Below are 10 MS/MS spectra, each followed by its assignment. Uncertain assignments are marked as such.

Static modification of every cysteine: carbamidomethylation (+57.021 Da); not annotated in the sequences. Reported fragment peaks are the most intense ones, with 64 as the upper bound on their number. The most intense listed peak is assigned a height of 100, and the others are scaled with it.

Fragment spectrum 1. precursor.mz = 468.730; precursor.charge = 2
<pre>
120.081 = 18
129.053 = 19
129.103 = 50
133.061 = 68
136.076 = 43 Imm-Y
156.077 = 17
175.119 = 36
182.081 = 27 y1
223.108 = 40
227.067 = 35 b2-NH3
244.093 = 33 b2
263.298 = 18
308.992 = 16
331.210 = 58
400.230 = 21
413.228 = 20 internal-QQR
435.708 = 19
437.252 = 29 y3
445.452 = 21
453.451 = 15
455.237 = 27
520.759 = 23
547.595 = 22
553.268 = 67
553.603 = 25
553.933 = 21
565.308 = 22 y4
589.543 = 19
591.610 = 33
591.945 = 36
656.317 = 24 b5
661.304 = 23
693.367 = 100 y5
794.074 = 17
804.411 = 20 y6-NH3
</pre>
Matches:
* DQQQRVY - probable
Modifications: none
Bond coverage: 5 of 6

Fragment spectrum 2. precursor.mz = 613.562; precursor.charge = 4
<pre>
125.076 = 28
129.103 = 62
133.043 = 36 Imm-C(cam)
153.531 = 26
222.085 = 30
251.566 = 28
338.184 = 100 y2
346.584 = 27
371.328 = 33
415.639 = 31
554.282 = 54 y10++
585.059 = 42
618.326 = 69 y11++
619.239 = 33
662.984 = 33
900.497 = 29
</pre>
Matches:
* DSCKALVDDLVKAGLRAEGDYR - uncertain

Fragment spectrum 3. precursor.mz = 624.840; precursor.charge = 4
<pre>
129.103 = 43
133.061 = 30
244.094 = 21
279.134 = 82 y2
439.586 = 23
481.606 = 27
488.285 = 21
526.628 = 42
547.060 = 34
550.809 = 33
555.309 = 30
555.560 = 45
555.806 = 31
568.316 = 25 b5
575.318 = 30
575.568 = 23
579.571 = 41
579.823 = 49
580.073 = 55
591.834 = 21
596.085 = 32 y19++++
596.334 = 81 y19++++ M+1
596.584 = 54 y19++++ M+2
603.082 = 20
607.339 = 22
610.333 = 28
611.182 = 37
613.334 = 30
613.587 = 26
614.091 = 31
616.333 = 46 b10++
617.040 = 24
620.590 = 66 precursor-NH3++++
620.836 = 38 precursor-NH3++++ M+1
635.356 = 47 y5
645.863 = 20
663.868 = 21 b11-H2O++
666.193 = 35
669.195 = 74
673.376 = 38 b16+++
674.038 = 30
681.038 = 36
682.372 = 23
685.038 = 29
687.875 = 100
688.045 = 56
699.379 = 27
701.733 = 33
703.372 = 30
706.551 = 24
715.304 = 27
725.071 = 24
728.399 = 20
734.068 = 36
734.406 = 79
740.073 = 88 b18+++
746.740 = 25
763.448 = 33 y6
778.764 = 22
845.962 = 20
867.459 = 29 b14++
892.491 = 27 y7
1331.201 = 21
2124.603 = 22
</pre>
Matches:
* DKRAPSYERKIPYEKRLSPY - probable
Modifications: none
Bond coverage: 8 of 19

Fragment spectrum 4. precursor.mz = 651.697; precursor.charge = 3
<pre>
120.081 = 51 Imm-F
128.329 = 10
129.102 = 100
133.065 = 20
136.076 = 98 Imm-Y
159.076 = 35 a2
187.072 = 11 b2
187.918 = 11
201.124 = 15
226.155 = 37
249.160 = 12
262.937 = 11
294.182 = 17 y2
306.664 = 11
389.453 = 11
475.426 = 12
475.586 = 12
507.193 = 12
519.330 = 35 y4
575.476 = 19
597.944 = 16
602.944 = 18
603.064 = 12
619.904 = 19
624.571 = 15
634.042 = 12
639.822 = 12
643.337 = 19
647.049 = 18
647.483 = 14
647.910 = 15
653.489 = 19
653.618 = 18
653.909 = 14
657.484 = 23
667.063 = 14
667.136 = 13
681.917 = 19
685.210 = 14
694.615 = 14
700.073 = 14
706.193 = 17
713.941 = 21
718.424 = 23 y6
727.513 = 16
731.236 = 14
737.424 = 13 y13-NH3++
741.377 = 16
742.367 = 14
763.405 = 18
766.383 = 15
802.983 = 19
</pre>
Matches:
* DAYLETKTVTIAQPKKF - favoured

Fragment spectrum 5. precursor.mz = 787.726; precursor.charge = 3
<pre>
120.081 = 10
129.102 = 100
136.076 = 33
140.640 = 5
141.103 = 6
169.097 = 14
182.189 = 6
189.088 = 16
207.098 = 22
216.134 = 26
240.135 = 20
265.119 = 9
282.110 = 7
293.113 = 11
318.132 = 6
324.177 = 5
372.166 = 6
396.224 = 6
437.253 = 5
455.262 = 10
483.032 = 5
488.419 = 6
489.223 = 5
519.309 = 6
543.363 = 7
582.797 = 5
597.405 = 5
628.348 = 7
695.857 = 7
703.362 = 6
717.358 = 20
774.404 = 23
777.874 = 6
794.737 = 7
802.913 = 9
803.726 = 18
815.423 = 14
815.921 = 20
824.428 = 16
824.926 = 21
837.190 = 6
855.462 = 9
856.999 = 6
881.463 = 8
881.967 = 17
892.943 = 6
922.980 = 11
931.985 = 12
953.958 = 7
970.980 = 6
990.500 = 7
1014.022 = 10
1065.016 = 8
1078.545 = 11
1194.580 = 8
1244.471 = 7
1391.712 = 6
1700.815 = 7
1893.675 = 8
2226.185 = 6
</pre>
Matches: not identified

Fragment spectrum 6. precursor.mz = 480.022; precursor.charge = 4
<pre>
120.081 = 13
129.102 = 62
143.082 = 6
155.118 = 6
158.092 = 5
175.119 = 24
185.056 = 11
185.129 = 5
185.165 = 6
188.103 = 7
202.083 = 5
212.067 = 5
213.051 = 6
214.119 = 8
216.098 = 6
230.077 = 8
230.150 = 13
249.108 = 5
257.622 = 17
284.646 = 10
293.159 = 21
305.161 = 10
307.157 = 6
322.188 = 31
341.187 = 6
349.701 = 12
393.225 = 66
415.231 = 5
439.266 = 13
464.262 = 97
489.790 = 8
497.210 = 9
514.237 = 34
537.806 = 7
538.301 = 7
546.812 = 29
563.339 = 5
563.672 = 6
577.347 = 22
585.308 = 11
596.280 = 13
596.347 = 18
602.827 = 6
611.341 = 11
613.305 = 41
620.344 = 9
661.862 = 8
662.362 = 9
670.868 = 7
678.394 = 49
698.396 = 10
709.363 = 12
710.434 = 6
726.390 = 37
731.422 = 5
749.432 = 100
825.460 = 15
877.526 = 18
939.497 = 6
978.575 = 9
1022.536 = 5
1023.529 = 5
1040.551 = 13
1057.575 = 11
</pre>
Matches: no reliable match

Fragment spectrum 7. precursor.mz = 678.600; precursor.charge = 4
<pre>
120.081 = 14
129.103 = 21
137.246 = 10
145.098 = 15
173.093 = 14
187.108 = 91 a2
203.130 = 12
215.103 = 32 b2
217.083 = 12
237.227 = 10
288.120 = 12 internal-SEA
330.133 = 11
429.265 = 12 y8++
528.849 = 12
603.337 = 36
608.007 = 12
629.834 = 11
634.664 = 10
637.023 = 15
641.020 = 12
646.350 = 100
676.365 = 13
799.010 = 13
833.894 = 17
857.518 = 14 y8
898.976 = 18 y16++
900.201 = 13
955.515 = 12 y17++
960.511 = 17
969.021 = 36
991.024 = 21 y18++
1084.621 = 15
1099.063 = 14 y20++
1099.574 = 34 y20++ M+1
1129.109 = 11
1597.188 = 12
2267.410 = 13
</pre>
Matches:
* DVTAQSEAIDALHNYPEPATRKALT - probable
Modifications: none
Bond coverage: 6 of 24

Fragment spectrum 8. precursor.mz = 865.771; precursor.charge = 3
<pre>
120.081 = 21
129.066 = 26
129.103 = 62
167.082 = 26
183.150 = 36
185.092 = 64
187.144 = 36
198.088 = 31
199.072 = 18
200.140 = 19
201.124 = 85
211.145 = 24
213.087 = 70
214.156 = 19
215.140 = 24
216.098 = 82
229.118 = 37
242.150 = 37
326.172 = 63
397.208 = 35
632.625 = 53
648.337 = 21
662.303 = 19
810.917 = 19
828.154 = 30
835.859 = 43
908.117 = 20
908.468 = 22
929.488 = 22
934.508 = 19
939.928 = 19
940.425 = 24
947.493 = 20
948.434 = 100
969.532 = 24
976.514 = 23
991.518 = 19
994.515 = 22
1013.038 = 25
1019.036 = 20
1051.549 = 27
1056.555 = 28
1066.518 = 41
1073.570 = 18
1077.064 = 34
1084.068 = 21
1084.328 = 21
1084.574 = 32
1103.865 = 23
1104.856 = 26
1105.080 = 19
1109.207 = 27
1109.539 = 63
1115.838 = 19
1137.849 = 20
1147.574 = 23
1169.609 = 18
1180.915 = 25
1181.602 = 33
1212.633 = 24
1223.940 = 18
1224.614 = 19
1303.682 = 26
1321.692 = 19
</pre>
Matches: no reliable match

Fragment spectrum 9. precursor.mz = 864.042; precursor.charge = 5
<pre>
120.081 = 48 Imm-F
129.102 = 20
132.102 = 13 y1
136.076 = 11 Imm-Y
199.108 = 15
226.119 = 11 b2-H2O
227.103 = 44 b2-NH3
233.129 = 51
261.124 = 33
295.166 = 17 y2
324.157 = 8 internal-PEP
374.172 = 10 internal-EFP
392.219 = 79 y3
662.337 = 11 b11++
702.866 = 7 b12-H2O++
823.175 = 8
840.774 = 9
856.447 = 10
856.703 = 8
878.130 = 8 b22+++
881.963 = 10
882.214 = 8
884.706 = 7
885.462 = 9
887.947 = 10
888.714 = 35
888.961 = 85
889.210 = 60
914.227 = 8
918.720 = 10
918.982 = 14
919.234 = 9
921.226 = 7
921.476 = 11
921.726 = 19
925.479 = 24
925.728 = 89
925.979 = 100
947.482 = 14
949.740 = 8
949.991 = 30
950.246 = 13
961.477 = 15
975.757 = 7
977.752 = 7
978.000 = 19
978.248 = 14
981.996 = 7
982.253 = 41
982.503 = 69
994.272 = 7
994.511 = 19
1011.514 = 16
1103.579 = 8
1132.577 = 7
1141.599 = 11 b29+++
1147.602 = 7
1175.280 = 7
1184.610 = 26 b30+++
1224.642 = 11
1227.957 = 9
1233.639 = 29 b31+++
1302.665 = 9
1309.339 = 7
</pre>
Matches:
* DKNQQTTIEHKVDTFQSVYKKLTGREVTFEFPEPYL - uncertain

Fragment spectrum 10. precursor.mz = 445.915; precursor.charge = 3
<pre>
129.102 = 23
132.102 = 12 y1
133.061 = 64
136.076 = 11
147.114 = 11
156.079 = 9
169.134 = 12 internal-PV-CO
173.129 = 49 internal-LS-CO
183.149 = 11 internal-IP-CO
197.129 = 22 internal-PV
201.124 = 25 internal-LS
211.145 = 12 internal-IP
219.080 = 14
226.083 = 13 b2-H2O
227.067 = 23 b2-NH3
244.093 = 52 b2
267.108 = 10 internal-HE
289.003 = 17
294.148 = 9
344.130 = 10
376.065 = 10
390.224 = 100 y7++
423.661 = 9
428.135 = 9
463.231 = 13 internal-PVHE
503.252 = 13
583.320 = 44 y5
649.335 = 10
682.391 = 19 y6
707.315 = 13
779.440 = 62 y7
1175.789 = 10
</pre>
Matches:
* DQLSIPVHEKGL - probable
Modifications: none
Bond coverage: 5 of 11

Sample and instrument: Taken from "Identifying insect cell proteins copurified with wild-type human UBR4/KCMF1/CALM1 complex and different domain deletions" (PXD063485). Source species: Trichoplusia ni. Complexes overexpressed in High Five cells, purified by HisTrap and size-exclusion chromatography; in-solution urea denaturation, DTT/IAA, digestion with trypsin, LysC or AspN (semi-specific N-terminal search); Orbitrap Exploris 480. Conditions of this sample: strain: High Five cells; material: purified recombinant human UBR4/KCMF1/CALM1 complex with copurified insect proteins; extract: HisTrap affinity and size-exclusion purification. Protease used: Asp-N. The measurements used Orbitrap Exploris 480 as the mass spectrometer and HCD for fragmentation.